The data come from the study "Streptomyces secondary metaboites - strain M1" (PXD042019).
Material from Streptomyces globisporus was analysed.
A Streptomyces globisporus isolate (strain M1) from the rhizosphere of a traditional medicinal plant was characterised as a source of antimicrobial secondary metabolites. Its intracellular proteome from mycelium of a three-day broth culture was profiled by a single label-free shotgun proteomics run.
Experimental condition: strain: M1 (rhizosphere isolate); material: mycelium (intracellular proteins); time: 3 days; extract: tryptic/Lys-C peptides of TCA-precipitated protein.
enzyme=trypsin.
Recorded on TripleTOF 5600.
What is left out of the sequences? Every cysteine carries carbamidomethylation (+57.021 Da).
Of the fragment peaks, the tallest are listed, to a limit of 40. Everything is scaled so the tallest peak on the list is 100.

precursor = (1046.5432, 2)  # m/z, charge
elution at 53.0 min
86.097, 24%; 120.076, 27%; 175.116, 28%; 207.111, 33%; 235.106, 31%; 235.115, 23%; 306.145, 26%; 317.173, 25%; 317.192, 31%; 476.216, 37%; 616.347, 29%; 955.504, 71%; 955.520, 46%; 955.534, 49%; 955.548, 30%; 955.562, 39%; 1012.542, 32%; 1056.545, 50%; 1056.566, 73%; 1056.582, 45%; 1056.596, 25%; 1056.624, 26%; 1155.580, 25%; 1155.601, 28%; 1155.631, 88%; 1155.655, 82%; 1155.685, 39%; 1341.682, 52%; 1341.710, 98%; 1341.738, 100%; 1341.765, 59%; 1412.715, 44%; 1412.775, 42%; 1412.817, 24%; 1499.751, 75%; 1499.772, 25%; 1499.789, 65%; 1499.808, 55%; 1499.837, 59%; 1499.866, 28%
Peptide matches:
  SFATSVSAWVTPLEALDAAR	0.99
PTMs: none | Chemical formula: C94H146N24O30 | Calculated mass: 2091.0637 Da | Backbone bonds with an ion: 11 of 19 | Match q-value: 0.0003 | Precursor neutral mass: 2091.072 Da
Fragment matches:
- 86.10: imm(L/I)
- 175.12: y1
- 207.11: a2
- 235.11: b2
- 306.15: b3
- 317.19: y3
- 476.22: b5-18
- 616.35: y6
- 955.52: y9
- 1056.57: y10
- 1155.63: y11
- 1341.71: y12
- 1412.78: y13
- 1499.79: y14